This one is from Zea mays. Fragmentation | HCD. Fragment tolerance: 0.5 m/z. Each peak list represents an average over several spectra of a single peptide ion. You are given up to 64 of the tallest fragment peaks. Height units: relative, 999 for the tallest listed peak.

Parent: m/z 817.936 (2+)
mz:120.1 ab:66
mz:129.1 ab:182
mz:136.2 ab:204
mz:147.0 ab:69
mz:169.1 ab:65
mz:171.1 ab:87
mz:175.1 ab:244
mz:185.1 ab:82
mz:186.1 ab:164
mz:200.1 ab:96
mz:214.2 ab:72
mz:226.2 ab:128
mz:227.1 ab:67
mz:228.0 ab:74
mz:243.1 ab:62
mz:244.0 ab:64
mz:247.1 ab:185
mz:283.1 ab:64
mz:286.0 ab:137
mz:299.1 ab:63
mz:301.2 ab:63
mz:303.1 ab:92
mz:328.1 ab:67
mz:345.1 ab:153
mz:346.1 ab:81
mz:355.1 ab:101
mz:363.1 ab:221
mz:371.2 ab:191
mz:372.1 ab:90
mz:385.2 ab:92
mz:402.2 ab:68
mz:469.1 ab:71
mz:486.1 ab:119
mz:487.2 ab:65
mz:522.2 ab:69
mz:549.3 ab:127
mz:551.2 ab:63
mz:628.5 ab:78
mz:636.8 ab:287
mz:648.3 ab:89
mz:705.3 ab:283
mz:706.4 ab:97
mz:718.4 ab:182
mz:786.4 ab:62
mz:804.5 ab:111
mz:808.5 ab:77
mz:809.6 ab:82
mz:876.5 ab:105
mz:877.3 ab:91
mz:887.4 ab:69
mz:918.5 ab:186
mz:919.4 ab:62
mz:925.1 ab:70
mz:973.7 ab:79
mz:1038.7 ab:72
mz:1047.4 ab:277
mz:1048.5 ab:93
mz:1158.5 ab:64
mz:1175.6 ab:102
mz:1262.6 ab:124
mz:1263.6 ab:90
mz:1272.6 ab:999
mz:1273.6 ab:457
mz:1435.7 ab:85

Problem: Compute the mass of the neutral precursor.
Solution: That works out to 1633.857 Da: (m/z − 1.00728) × 2.

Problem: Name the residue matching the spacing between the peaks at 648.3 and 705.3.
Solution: Gap of 57.0 observed, consistent with residue mass 57.0 for glycine (G).

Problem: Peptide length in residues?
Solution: It contains 14 residues.

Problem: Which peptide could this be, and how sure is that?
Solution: KAYPQENVGVFVQR, 99%

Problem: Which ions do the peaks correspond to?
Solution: 1272.6 (y(11)+), 1273.6 (y(11)+ 13C), 636.8 (y(11)++), 705.3 (y(6)+), 1047.4 (y(9)+), 175.1 (y(1)+), 363.1 (b(3)+), 136.2 (imm(Y)), 918.5 (y(8)+), 718.4 (y(12)++), 345.1 (b(3)-H2O+), 549.3 (y(4)+), 804.5 (y(7)+), 1175.6 (y(10)+), 706.4 (y(6)+ 13C), 200.1 (b(2)+), 1048.5 (y(9)+ 13C), 303.1 (y(2)+), 385.2 (y(3)-NH3+), 648.3 (y(5)+), 1435.7 (y(12)+), 402.2 (y(3)+), 120.1 (imm(F)), 1158.5 (y(10)-NH3+), 786.4 (y(7)-H2O+), 919.4 (y(8)+ 13C)

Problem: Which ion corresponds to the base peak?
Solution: m/z 1272.6 is due to y(11)+, that is, the last 11 residues (PQENVGVFVQR), charge 1+.